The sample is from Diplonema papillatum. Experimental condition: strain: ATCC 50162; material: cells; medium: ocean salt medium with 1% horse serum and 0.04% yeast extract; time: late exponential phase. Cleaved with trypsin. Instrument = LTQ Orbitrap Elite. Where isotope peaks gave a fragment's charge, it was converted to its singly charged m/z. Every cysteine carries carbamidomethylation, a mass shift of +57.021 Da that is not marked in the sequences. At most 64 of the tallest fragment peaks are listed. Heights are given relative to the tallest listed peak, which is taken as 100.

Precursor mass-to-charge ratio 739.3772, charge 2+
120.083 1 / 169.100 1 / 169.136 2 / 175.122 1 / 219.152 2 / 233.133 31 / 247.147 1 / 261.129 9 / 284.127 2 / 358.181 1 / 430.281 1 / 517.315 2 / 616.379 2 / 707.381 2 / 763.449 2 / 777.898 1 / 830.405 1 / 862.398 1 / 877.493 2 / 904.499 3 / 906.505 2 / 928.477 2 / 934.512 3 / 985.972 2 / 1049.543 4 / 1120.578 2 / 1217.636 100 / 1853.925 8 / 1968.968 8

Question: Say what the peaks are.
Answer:
* 120.083 = immonium F
* 169.100 = int. PA
* 175.122 = y1
* 219.152 = int. FV-CO
* 233.133 = a2
* 247.147 = int. FV
* 261.129 = b2
* 284.127 = int. PAD
* 358.181 = b3
* 430.281 = y4
* 517.315 = y5
* 616.379 = y6
* 707.381 = p-CH4SO(2+)
* 763.449 = y7
* 877.493 = y8
* 934.512 = y9
* 1049.543 = y10
* 1120.578 = y11
* 1217.636 = y12

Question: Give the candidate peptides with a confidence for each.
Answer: M[Oxidation]IPADGNFVSAIAR
Certainty: 99%
Next best: none

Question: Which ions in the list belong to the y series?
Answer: y1, y4, y5, y6, y7, y8, y9, y10, y11 and y12.

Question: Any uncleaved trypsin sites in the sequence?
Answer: Missed cleavages: none.